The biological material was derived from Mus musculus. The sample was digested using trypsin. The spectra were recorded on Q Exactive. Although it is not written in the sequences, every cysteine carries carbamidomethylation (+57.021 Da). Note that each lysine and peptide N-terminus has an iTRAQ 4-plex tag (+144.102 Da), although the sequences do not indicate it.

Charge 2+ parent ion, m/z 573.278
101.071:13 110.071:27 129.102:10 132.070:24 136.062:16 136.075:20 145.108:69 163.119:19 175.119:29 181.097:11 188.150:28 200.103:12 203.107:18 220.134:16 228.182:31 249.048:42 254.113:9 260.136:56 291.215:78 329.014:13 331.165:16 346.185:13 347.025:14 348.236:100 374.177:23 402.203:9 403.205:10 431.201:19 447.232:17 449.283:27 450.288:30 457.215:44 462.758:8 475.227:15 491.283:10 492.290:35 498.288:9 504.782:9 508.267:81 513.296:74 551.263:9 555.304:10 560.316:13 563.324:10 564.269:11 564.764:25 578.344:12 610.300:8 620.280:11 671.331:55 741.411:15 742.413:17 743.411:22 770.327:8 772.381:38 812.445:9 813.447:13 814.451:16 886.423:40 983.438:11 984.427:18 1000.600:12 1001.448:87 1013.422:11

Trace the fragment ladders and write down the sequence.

Precursor m/z = 573.278, charge = 2+, neutral mass = 1144.541 Da.

The y ladder begins at 19.018 (water plus a proton) and is read from the C-terminus:
y1 291.215: +272.197 = K(+144.10)
y2 348.236: +57.021 = G
y3 508.267: +160.031 = C(+57.02)
y4 671.331: +163.064 = Y
y5 772.381: +101.050 = T
y6 886.423: +114.042 = N
What is left from the last y ion to MH+: 259.13 = D with the terminal +144.10

From a start of one proton (1.007), the b ions read from the N-terminal end:
b1 260.136: +259.129 = D with the terminal +144.10
b2 374.177: +114.041 = N
b3 475.227: +101.050 = T

Sequence matched: DNTYCGK (theoretical mass 1144.543 Da).

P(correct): 0.99
Peak annotations:
y1	291.215
y2	348.236
y3	508.267
y4	671.331
y5	772.381
y6	886.423
b1	260.136
b2	374.177
b3	475.227
b3-H2O	457.215
b4-H2O	620.280
a2	346.185
a3	447.232
p-H2O++	564.269
p-NH3++	564.764
imm. Y	136.075
tag ion	145.108